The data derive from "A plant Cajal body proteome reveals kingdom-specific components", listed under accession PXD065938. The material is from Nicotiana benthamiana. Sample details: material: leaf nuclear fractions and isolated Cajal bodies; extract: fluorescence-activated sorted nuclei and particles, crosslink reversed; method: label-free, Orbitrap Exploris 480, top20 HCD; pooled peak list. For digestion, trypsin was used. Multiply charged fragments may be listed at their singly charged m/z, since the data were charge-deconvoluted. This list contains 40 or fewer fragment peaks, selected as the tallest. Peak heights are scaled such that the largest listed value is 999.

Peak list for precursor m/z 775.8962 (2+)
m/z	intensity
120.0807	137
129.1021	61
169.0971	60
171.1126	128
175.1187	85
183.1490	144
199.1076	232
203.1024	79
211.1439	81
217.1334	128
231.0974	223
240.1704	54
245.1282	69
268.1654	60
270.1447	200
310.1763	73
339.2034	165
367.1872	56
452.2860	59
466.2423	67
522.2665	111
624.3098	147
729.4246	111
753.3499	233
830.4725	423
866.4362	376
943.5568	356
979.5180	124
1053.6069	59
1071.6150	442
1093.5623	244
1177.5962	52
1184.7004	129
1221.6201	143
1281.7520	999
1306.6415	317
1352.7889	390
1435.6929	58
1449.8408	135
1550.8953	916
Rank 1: TEVQNLLESAGFSR
Est. probability: 99%
PTMs: none; Formula: C66H107N19O24; Monoisotopic mass: 1549.7736 Da; Precursor error: +2.7 ppm; Matched intensity: 23%; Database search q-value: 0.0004; Residues whose order the peaks leave open: T1-E2, S9-A10, G11-S13
Fragment assignments: y8+ 866.4362, y10+ 1093.5623, y7+ 753.3499, b2+ 231.0974, y6+ 624.3098, y11+ 1221.6201, immonium F 120.0807, y9+ 979.5180, y1+ 175.1187, a2+ 203.1024, y4+ 466.2423